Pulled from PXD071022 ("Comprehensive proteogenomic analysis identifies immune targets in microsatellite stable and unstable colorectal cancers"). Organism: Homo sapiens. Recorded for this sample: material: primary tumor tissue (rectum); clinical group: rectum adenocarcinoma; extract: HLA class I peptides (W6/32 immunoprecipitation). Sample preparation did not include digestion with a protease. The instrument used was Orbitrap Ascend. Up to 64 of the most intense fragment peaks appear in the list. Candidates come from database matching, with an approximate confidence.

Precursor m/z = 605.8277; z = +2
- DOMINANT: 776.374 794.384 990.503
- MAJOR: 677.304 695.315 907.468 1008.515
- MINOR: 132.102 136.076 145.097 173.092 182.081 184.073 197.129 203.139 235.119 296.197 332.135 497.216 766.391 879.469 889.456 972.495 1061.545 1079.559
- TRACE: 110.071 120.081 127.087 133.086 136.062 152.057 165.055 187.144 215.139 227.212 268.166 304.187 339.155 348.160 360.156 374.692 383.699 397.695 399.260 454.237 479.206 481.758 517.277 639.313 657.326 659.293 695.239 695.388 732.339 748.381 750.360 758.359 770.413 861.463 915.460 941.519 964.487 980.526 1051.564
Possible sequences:
* HPDFPTVLTAL, probability 99%
Theoretical neutral mass: 1209.6394 Da | Share of listed intensity explained: 83% | Backbone bonds with an ion: 7 of 10 | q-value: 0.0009 | From protein: Structural maintenance of chromosomes protein 6 (SMC6, Q96SB8) | Location: 581-591 | Precursor neutral mass: 1209.641 Da | Order taken from the database: H1-P2, D3-F4, P5-T6
Interpreted peaks: 110.07 [imm. H], 120.08 [imm. F], 132.10 [y1+], 145.10 [internal-TA-CO], 173.09 [internal-TA], 187.14 [internal-LT-CO], 197.13 [internal-LT-H2O], 203.14 [y2+], 215.14 [internal-LT], 235.12 [b2+], 304.19 [y3+], 332.14 [b3-H2O+], 339.16 [b6-H2O++], 348.16 [b6++], 360.16 [internal-PDF], 397.70 [b7++], 399.26 [y4-H2O+], 454.24 [b8++], 479.21 [b4-H2O+], 497.22 [b4+], 657.33 [internal-PDFPTV], 677.30 [b6-H2O+], 695.32 [b6+], 766.39 [a7+], 776.37 [b7-H2O+], 794.38 [b7+], 879.47 [a8+], 889.46 [b8-H2O+], 907.47 [b8+], 980.53 [a9+], 990.50 [b9-H2O+], 1008.52 [b9+], 1051.56 [a10+], 1061.55 [b10-H2O+], 1079.56 [b10+]